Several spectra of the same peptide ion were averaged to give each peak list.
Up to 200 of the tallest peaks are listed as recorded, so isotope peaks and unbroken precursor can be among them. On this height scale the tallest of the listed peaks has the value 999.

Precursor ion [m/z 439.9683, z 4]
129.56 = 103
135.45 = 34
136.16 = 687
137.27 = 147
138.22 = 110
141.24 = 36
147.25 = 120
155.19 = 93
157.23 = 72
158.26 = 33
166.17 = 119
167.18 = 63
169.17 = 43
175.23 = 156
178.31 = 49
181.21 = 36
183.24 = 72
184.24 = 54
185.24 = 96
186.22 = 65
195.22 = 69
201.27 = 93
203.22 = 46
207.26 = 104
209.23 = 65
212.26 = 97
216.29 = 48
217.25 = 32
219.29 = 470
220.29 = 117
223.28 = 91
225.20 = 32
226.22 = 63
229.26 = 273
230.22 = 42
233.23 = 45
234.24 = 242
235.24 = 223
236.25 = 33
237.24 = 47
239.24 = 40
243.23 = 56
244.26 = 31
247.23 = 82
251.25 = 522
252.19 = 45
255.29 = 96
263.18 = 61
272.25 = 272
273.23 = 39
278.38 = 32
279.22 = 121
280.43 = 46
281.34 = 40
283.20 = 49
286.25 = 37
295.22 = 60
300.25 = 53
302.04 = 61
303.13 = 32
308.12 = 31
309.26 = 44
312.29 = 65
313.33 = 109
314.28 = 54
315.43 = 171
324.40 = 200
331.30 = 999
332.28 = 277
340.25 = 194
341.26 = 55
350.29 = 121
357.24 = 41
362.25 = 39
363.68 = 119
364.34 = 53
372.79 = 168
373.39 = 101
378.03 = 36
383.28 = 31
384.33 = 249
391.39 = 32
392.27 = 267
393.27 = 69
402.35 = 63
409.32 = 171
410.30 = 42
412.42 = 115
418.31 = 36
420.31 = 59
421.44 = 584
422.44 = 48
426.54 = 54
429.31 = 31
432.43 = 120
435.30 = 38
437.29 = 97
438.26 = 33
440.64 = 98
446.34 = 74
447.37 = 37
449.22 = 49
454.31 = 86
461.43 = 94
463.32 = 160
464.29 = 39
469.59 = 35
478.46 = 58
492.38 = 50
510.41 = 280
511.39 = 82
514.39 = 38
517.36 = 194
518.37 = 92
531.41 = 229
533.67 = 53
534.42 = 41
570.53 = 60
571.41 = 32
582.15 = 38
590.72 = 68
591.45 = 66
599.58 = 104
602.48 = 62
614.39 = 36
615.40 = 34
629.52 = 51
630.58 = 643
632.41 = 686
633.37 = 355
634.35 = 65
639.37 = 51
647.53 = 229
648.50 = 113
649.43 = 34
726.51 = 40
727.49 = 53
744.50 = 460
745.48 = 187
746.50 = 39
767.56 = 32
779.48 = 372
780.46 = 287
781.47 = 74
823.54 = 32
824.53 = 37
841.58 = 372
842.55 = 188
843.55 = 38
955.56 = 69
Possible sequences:
1. IDYAPGGQNPPHTHPR | 99%
Monoisotopic mass: 1755.8441 Da
Backbone bonds with an ion: 12 of 15
Stretches of unproven order: I1-D2, G6-Q8
Peak identities: imm Y 136.16; y7++ 421.44; y6+ 744.50; y7+ 841.58; y4+ 510.41; b2+ 229.26; y2+ 272.25; b3+ 392.27; y5+ 647.53; y5++ 324.40; y7+ 13C 842.55; y6+ 13C 745.48; y3+ 409.32; y6++ 372.79; b4+ 463.32; y1+ 175.23; y5+ 13C 648.50; y11++ 599.58; y2-NH3+ 255.29; a2+ 201.27; y4+ 13C 511.39; y8+ 955.56; b3+ 13C 393.27; a3+ 364.34; y3+ 13C 410.30; y6-H2O+ 726.51; b4+ 13C 464.29

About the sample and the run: Taxon: Zea mays. Fragmented by HCD. Fragments were measured at unit resolution, so match them within 0.5 m/z.